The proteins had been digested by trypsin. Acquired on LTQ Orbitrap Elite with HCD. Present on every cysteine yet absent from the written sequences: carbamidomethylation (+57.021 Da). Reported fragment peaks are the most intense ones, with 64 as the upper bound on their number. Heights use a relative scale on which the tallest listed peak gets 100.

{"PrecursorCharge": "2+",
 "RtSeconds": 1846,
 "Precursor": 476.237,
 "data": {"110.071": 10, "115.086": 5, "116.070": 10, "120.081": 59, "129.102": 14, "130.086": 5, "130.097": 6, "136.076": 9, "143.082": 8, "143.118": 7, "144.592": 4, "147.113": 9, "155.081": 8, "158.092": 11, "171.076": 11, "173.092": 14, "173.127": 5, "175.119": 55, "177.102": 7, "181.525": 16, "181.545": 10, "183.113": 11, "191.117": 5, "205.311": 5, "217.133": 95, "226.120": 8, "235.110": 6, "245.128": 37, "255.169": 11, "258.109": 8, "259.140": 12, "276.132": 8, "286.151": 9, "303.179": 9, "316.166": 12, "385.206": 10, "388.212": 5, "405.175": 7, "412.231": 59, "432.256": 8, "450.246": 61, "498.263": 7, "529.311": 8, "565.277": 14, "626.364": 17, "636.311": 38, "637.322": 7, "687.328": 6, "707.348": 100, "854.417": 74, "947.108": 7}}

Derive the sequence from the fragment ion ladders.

The precursor, m/z 476.237 with charge state 2+, has neutral mass 950.459 Da.

With water plus a proton (19.018) as the starting point, the y ladder from the C-terminus reads:
y1 175.119: +156.101 = R
y2 303.179: +128.060 = Q
y3 450.246: +147.067 = F
y4 565.277: +115.031 = D
y5 636.311: +71.034 = A
y6 707.348: +71.037 = A
y7 854.417: +147.069 = F
Remaining mass between the last y ion and MH+: 97.05 = P

b series, read from the N-terminus, starting from a proton (1.007):
b2 245.128: +244.121 = a gap consistent with F + P, or L/I + M
b3 316.166: +71.038 = A

We match the spectrum to PFAADFQR, calculated mass 950.461 Da.

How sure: 0.99
Identified fragments: {"115.086": "int AA-CO", "120.081": "imm(F)", "143.082": "int AA", "158.092": "y1-NH3", "175.119": "y1", "217.133": "a2", "245.128": "b2", "258.109": "int AAD", "276.132": "int FQ", "286.151": "y2-NH3", "303.179": "y2", "316.166": "b3", "405.175": "int FAAD", "450.246": "y3", "565.277": "y4", "636.311": "y5", "707.348": "y6", "854.417": "y7"}